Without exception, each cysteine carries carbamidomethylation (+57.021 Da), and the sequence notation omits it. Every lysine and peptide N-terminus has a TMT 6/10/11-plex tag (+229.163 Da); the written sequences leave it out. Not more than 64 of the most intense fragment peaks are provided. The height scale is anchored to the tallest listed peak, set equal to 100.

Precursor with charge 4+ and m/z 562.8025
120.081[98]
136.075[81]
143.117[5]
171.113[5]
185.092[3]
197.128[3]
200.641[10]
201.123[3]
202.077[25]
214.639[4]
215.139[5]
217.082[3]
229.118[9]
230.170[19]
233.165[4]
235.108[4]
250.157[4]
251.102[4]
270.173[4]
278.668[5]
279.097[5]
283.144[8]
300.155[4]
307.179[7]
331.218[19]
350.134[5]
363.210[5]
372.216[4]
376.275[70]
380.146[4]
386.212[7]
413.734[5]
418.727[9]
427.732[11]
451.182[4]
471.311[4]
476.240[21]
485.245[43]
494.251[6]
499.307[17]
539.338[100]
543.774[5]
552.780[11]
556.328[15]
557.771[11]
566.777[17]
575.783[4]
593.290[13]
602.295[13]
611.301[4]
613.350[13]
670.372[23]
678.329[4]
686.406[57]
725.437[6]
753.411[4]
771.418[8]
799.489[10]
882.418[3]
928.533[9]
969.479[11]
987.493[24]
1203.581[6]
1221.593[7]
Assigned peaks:
376.275	y1 +K
539.338	y2 +Y
270.173	y2 2+
686.406	y3 +F
799.489	y4 +I
928.533	y5 +E
331.218	b1 +T
499.307	b3 +PA
556.328	b4 +G
613.350	b5 +G
670.372	b6 +G
771.418	b7 +T
987.493	b9 +TD
1221.593	b11 +YA
753.411	b7-H2O
969.479	b9-H2O
1203.581	b11-H2O
471.311	a3
143.117	int. AV-CO
171.113	int. AV
201.123	int. VE-CO
217.082	int. TD
229.118	int. VE
235.108	int. YA
251.102	int. DY-CO
279.097	int. DY
300.155	int. AVE
350.134	int. DYA
380.146	int. TDY
451.182	int. TDYA
120.081	F immonium
136.075	Y immonium
230.170	whole tag
Best candidate: TPAGGGTTDYAVEIFYK (confidence 99%)
Calculated mass: 2247.1829 Da; Mass error: -0.9 ppm; Share of listed intensity explained: 70%; Observed mass: 2247.181 Da; Order not fixed by the main ion series: P2-A3, T8-D9, Y10-A11

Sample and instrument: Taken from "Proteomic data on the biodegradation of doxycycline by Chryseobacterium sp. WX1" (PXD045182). Sample organism: Chryseobacterium sp. P567. Sample conditions: strain: WX1; material: cells; time: 24 h; medium: doxycycline degradation medium. The enzyme used for digestion was trypsin. Instrument: Orbitrap Exploris 480 (fragmentation by HCD).